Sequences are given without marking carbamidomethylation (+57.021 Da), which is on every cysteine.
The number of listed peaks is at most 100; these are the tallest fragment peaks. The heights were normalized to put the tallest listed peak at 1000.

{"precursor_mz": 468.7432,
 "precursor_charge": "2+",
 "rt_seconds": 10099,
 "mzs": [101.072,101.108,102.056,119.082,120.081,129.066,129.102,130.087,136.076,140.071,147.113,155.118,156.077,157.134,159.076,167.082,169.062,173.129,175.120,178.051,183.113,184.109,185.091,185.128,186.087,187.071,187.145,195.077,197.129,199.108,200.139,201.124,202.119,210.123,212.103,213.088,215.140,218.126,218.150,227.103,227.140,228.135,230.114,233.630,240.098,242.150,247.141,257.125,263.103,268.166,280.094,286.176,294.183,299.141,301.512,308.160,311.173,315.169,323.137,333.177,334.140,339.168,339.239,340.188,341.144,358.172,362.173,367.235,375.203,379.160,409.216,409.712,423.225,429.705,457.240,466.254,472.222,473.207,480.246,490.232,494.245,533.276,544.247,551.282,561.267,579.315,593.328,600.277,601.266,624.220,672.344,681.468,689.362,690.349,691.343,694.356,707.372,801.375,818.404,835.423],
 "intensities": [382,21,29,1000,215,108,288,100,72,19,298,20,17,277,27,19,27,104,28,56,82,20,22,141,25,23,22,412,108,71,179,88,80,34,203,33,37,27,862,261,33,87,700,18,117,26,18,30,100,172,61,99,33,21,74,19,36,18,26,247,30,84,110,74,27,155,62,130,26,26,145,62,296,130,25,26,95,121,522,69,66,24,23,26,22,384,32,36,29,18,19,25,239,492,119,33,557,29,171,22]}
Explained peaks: 147.113: y1 | 218.150: y2 | 333.177: y3 | 480.246: y4 | 579.315: y5 | 707.372: y6 | 835.423: y7 | 230.114: b2 | 358.172: b3 | 457.240: b4 | 129.102: y1-H2O | 130.087: y1-NH3 | 200.139: y2-H2O | 201.124: y2-NH3 | 315.169: y3-H2O | 689.362: y6-H2O | 690.349: y6-NH3 | 818.404: y7-NH3 | 409.216: y7-H2O++ | 212.103: b2-H2O | 213.088: b2-NH3 | 341.144: b3-NH3 | 202.119: a2 | 159.076: int DA-CO | 187.071: int DA | 228.135: int QV | 257.125: int QQ | 263.103: int FD | 334.140: int FDA | 362.173: int VFD | 375.203: int QVF | 490.232: int QVFD | 101.072: Q immonium | 101.108: K immonium | 120.081: F immonium
ID: TQQVFDAK, 99%
Modified residues: none
Theoretical neutral mass: 935.4712 Da
Mass error: +0.6 ppm
Matched intensity: 56%
Backbone bonds with an ion: 7 of 7
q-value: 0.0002
Observed mass: 935.472 Da
Order not shown by the fragments: none

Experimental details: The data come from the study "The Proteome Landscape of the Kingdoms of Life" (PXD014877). Conditions of this sample: organism: Gallus gallus; fraction: high-pH fraction 7. Digested with trypsin. Tandem mass spectra were obtained on Q Exactive by means of HCD fragmentation.